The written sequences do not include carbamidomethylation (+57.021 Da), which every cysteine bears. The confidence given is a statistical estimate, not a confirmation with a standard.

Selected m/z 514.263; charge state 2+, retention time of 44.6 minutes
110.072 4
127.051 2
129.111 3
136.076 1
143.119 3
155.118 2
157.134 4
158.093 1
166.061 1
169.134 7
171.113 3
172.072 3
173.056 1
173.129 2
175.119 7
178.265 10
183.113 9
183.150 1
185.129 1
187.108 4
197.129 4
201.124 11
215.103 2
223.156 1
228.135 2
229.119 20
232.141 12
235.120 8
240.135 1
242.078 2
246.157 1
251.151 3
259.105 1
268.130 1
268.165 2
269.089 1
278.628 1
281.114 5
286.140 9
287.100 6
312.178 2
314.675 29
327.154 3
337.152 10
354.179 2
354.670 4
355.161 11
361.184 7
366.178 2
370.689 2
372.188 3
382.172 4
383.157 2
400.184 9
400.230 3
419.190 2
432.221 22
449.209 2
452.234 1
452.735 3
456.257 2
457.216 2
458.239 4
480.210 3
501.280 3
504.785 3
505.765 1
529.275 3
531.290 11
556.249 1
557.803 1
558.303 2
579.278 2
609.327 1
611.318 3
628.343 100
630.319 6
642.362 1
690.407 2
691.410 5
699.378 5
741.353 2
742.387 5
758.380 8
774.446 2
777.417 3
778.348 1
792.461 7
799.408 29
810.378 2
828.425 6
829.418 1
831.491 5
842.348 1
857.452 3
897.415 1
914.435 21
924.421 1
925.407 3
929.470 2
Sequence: LDGNPVAEGR, probability 0.99
Mods: none | Elemental formula: C42H70N14O16 | Monoisotopic mass: 1026.5094 Da | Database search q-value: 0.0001 | Source protein: Uronate isomerase (uxaC, Q2KE20) | Neutral mass: 1026.511 Da | Residues whose order the peaks leave open: none
Labelled peaks:
- 175.12: y1
- 232.14: y2
- 361.18: y3
- 432.22: y4
- 531.29: y5
- 628.34: y6
- 314.68: y6++
- 742.39: y7
- 799.41: y8
- 914.44: y9
- 229.12: b2
- 286.14: b3
- 400.18: b4
- 158.09: y1-NH3
- 611.32: y6-NH3
- 897.42: y9-NH3
- 449.21: y9-NH3++
- 268.13: b3-H2O
- 382.17: b4-H2O
- 383.16: b4-NH3
- 480.21: b5-NH3
- 579.28: b6-NH3
- 201.12: a2
- 372.19: a4
- 143.12: internal VA-CO
- 169.13: internal PV-CO
- 171.11: internal VA
- 172.07: internal GN
- 173.06: internal DG
- 197.13: internal PV
- 268.17: internal PVA
- 287.10: internal DGN
Likely also present: VTEGLAPGER [z=2] - y4 458.24, y5 529.28, y6 642.36, y7 699.38, y8 828.43, y9 929.47

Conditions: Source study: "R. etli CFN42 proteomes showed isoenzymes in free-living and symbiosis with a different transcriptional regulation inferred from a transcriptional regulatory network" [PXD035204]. Sample origin: Rhizobium etli CFN 42. Conditions of this sample: strain: CFN42; material: free-living cells; setting: free-living culture; time: 6 h growth; medium: minimal medium with ammonium chloride and succinate. Digestion: trypsin. Fragmentation was carried out by HCD, with LTQ as the instrument.